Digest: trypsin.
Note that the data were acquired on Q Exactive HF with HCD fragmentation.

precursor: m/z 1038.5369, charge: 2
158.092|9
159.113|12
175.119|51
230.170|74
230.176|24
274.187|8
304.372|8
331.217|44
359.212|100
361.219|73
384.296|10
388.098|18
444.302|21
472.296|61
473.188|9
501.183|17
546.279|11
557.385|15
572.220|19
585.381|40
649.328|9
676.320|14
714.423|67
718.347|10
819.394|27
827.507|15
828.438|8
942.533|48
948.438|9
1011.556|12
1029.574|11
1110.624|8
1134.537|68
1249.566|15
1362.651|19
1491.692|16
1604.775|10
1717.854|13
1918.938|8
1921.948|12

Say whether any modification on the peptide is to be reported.
Reportable modification: yes; a TMT 6/10/11-plex tag on the N-terminus.

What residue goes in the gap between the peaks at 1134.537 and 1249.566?
Delta = 115.029; match: aspartate (D) (residue mass 115.027).

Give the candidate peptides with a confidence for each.
[TMT6plex]-ELLELDSVETGGQDSVR
Est. probability: 99%

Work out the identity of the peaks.
y1-NH3 = 158.092, y1 = 175.119, cleaved tag = 230.170, y2 = 274.187, a1 = 331.217, b1 = 359.212, y3 = 361.219, a2 = 444.302, b2 = 472.296, a3 = 557.385, b3 = 585.381, b4 = 714.423, y7 = 718.347, y8 = 819.394, b5 = 827.507, b6 = 942.533, y9 = 948.438, b7-H2O = 1011.556, b7 = 1029.574, b8-H2O = 1110.624, y11 = 1134.537, y12 = 1249.566, y13 = 1362.651, y14 = 1491.692, y15 = 1604.775, y16 = 1717.854

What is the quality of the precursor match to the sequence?
m/z (calc) = 1038.5365; error = +0.3 ppm.

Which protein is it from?
BAG family molecular chaperone regulator 4 (BAG4, O95429), residues 419 to 435.

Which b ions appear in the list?
b1, b2, b3, b4, b5, b6 and b7.

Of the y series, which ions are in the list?
y1, y2, y3, y7, y8, y9, y11, y12, y13, y14, y15 and y16.